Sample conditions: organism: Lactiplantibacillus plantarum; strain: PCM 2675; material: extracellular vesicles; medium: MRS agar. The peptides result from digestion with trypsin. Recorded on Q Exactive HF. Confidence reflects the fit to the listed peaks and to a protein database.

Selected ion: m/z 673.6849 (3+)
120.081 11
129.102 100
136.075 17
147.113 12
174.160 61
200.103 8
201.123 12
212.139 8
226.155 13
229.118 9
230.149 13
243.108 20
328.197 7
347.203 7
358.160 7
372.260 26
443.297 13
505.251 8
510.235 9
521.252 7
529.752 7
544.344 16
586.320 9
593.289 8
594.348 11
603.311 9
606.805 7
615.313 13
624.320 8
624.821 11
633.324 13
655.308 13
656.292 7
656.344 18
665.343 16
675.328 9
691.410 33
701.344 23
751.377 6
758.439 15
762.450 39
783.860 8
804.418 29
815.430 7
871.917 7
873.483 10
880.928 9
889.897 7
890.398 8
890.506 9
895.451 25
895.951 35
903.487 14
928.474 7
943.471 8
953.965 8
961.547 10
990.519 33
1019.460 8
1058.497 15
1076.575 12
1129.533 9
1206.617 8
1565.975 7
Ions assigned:
y1+ +K 147.113
y3+ +PK 372.260
y4+ +A 443.297
y5+ +T 544.344
y6+ +F 691.410
y7+ +A 762.450
y8+ +Q 890.506
y9+ +A 961.547
y10+ +D 1076.575
y11++ +E 603.311
y17++ 895.451
b2+ +TK 230.149
b6+ 586.320
b7+ +D 701.344
b9+ +LE 943.471
b10+ +D 1058.497
b10++ 529.752
b11+ +A 1129.533
y1-H2O+ 129.102
y8-NH3+ 873.483
b2-H2O+ 212.139
internal DLE 358.160
immonium F 120.081
y17++ iso1 895.951
Proposed peptides:
- TKGDALDLEDAQAFTAPKK | near certain
Modifications: none
Intensity explained: 48%
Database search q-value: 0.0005
Neutral mass: 2018.033 Da
Order not fixed by the main ion series: T1-K2, G3-L6, P17-K18